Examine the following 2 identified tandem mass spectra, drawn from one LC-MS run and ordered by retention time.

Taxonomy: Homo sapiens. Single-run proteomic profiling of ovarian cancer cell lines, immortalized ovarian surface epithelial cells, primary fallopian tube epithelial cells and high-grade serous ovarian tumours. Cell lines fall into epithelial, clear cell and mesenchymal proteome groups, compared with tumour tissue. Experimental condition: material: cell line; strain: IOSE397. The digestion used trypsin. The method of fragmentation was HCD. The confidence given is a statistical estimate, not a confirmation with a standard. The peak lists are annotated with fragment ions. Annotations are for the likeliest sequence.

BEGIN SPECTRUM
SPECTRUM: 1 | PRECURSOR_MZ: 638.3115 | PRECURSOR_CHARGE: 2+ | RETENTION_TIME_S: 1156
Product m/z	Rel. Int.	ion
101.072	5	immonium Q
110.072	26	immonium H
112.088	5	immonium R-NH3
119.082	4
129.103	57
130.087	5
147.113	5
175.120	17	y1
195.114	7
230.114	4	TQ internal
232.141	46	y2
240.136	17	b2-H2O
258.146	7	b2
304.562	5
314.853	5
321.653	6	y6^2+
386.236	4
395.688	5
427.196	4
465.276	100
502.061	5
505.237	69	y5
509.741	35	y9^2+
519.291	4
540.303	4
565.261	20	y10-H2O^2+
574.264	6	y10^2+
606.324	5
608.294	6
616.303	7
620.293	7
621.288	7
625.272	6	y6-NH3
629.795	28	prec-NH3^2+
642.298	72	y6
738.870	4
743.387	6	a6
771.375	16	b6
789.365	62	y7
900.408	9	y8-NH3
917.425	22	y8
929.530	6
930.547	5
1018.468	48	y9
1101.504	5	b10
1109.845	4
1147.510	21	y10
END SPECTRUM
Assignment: KETQFHGSEGR
Certainty: confident
Other candidates: -

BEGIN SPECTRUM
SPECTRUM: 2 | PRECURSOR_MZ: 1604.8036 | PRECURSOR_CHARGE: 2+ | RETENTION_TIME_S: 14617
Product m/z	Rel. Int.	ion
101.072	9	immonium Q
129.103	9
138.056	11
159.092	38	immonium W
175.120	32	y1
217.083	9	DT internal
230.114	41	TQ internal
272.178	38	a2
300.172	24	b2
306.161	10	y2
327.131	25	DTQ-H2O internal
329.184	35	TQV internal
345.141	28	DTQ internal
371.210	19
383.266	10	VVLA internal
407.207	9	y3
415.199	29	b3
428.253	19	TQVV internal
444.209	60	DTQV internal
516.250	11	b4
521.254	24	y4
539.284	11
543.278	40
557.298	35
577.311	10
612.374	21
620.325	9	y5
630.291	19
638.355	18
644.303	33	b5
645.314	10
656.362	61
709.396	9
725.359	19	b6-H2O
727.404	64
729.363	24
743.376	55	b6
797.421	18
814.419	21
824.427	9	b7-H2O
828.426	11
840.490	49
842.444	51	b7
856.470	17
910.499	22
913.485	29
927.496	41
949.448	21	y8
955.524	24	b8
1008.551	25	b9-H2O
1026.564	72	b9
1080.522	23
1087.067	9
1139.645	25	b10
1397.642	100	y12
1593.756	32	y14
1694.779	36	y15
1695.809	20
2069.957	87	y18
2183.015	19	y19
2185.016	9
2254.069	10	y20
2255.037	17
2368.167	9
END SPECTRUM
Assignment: WIDTQVVLALPYDTPVPGYMNNTVNTMR
Certainty: confident
Other candidates: -